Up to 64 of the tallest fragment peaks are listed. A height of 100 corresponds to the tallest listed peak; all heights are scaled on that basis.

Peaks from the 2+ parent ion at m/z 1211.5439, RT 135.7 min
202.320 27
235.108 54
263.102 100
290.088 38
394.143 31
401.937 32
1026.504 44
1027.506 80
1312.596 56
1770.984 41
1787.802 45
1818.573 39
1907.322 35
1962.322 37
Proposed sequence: DFMIQGGDFVNGDGTGIC(cam)SIYR, uncertain, 60%
Observed mass: 2421.073 Da
Assignments: [(235.108, "a2"), (263.102, "b2"), (394.143, "b3"), (1026.504, "y9"), (1312.596, "y12"), (1787.802, "y17")]

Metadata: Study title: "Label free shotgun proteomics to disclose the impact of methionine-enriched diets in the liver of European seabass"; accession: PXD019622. In terms of species, the sample is from Dicentrarchus labrax. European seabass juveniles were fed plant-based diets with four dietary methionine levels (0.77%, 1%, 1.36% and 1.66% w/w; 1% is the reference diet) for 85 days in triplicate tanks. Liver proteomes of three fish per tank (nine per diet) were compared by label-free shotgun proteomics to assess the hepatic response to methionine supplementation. Conditions of this sample: material: liver; time: 85 days of feeding. The digest was prepared with trypsin. For these measurements the instrument was Q Exactive.